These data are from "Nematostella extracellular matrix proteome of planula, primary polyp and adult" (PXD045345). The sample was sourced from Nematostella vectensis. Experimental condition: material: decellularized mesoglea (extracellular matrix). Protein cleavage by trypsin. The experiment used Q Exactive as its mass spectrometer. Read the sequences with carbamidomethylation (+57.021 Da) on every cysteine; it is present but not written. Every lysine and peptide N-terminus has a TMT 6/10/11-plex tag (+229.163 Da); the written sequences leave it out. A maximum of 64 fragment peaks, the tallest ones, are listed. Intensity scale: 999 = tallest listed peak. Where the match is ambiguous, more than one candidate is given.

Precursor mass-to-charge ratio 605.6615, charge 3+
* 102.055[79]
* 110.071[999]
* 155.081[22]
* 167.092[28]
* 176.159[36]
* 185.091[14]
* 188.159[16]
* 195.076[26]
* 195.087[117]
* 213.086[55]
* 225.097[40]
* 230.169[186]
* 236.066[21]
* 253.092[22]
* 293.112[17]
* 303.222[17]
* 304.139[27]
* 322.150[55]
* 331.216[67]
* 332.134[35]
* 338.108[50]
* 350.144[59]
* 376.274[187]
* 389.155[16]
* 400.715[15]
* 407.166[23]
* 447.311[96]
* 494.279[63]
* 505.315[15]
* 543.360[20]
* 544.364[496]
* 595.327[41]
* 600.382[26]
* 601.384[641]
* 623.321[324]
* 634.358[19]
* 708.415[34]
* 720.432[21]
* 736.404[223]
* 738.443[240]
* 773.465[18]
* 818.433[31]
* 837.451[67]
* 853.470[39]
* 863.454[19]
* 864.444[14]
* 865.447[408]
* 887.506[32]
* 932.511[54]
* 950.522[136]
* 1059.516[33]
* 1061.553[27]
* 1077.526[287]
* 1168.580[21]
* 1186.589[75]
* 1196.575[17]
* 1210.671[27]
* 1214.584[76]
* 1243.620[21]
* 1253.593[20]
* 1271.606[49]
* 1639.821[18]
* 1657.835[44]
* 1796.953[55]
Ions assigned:
m/z 376.274: y1 +K
m/z 447.311: y2 +A
m/z 544.364: y3 +P
m/z 601.384: y4 +G
m/z 738.443: y5 +H
m/z 853.470: y6 +D
m/z 950.522: y7 +P
m/z 331.216: b1 +T
m/z 494.279: b2 +Y
m/z 623.321: b3 +E
m/z 736.404: b4 +I
m/z 865.447: b5 +E
m/z 1077.526: b7 +PD
m/z 1214.584: b8 +H
m/z 1271.606: b9 +G
m/z 932.511: y7-H2O
m/z 1061.553: y8-H2O
m/z 1059.516: b7-H2O
m/z 1196.575: b8-H2O
m/z 1253.593: b9-H2O
m/z 303.222: a1
m/z 595.327: a3
m/z 708.415: a4
m/z 837.451: a5
m/z 1186.589: a8
m/z 155.081: int. GP
m/z 167.092: int. HG-CO
m/z 185.091: int. PD-CO
m/z 195.087: int. HG
m/z 213.086: int. PD
m/z 225.097: int. DH-CO
m/z 253.092: int. DH
m/z 293.112: int. YE
m/z 350.144: int. PDH
m/z 407.166: int. PDHG
m/z 102.055: Imm-E
m/z 110.071: Imm-H
m/z 230.169: intact tag
Best candidate: TYEIEPDHGPAK (confidence 99%)
Monoisotopic mass: 1813.9616 Da
Matched intensity: 89%
Bonds covered: 11 of 11
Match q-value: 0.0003
Taxon: Nematostella vectensis
Neutral mass: 1813.963 Da